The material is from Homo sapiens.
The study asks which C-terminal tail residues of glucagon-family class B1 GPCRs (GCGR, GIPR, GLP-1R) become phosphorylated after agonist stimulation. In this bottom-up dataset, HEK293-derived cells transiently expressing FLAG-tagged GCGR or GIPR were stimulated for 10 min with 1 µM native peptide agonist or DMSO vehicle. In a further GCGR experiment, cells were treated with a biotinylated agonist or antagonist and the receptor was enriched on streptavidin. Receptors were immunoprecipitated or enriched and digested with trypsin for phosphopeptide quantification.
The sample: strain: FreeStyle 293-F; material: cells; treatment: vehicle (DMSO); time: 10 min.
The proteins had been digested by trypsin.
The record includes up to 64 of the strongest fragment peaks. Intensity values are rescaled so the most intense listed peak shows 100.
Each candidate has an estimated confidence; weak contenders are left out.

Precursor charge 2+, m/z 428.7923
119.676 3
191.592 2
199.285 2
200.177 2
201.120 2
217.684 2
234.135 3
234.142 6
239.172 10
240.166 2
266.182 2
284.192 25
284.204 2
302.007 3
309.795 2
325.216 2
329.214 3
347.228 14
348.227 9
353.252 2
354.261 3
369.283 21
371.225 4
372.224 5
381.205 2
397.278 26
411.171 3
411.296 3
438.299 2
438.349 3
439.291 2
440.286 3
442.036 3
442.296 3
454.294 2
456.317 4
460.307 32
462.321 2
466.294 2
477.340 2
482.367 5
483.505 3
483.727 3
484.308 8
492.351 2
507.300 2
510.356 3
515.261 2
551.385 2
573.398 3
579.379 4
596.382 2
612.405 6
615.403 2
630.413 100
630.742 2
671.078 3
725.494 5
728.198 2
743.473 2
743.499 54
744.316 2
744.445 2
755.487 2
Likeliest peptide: ILGILLSK (99%)
Formula: C41H77N9O10
Calculated mass: 855.5793 Da
Share of listed intensity explained: 70%
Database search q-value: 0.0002
From protein: Gastric inhibitory polypeptide receptor (GIPR, P48546)
Residues: 317-324
Organism: Homo sapiens
Precursor neutral mass: 855.570 Da
Matched peaks: int(LS) at 201.120, y2 at 234.142, b3-H2O at 266.182, b3 at 284.192, y3-H2O at 329.214, y3 at 347.228, a4 at 369.283, b4 at 397.278, y4-H2O at 442.296, y4 at 460.307, a5 at 482.367, b5-H2O at 492.351, b5 at 510.356, y5 at 573.398, y6-H2O at 612.405, y6 at 630.413, y7-H2O at 725.494, y7 at 743.499